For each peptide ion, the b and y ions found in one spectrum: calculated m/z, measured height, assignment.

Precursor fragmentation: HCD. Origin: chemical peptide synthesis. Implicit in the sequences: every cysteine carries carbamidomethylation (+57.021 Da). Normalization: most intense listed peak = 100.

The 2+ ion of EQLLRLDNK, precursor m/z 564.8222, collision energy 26
	147.113 / 14.7 [y(1)]
	258.108 / 24.0 [b(2)]
	261.156 / 100.0 [y(2)]
	371.193 / 8.0 [b(3)]
	376.183 / 5.3 [y(3)]
	436.272 / 4.0 [y(7)++]
	489.267 / 5.3 [y(4)]
	500.301 / 17.3 [y(8)++]
	640.378 / 5.3 [b(5)]
	645.368 / 12.0 [y(5)]
	753.462 / 5.3 [b(6)]
	758.452 / 18.7 [y(6)]
	868.489 / 98.7 [b(7)]
	871.536 / 36.0 [y(7)]
	982.532 / 16.0 [b(8)]

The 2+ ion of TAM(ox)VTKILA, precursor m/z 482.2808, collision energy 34
	173.092 / 100.0 [b(2)]
	203.139 / 72.0 [y(2)]
	316.223 / 5.0 [y(3)]
	320.127 / 49.0 [b(3)]
	324.673 / 12.0 [b(6)++]
	381.215 / 6.0 [b(7)++]
	396.238 / 26.0 [y(7)++]
	419.196 / 32.0 [b(4)]
	431.757 / 5.0 [y(8)++]
	444.318 / 20.0 [y(4)]
	520.244 / 31.0 [b(5)]
	545.366 / 61.0 [y(5)]
	644.434 / 37.0 [y(6)]
	648.339 / 24.0 [b(6)]
	761.423 / 73.0 [b(7)]
	791.470 / 42.0 [y(7)]
	862.507 / 4.0 [y(8)]
	874.507 / 6.0 [b(8)]

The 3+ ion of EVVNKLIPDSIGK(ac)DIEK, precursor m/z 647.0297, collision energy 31
	147.113 / 12.0 [y(1)]
	229.118 / 14.0 [b(2)]
	276.155 / 3.0 [y(2)]
	342.208 / 5.0 [b(6)++]
	389.239 / 4.0 [y(3)]
	442.230 / 2.0 [b(4)]
	504.266 / 9.0 [y(4)]
	570.325 / 4.0 [b(5)]
	572.298 / 41.0 [y(10)++]
	674.372 / 8.0 [y(5)]
	683.409 / 22.0 [b(6)]
	731.393 / 100.0 [y(6)]
	796.493 / 21.0 [b(7)]
	844.477 / 14.0 [y(7)]
	931.509 / 27.0 [y(8)]
	1046.536 / 24.0 [y(9)]
	1095.604 / 3.0 [b(10)]
	1143.589 / 51.0 [y(10)]
	1256.673 / 3.0 [y(11)]

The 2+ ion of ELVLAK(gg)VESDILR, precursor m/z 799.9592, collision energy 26
	175.119 / 19.0 [y(1)]
	243.134 / 43.0 [b(2)]
	288.203 / 13.0 [y(2)]
	342.202 / 70.0 [b(3)]
	401.287 / 16.0 [y(3)]
	455.286 / 26.0 [b(4)]
	516.314 / 13.0 [y(4)]
	526.324 / 35.0 [b(5)]
	537.301 / 11.0 [y(8)++]
	572.820 / 29.0 [y(9)++]
	603.346 / 35.0 [y(5)]
	629.362 / 100.0 [y(10)++]
	678.896 / 61.0 [y(11)++]
	732.389 / 75.0 [y(6)]
	735.438 / 7.0 [y(12)++]
	768.461 / 31.0 [b(6)]
	831.457 / 96.0 [y(7)]
	867.530 / 23.0 [b(7)]
	996.572 / 13.0 [b(8)]
	1073.595 / 91.0 [y(8)]
	1083.604 / 7.0 [b(9)]
	1144.632 / 99.0 [y(9)]
	1198.631 / 5.0 [b(10)]
	1257.716 / 64.0 [y(10)]
	1311.715 / 6.0 [b(11)]
	1356.785 / 8.0 [y(11)]
	1424.800 / 10.0 [b(12)]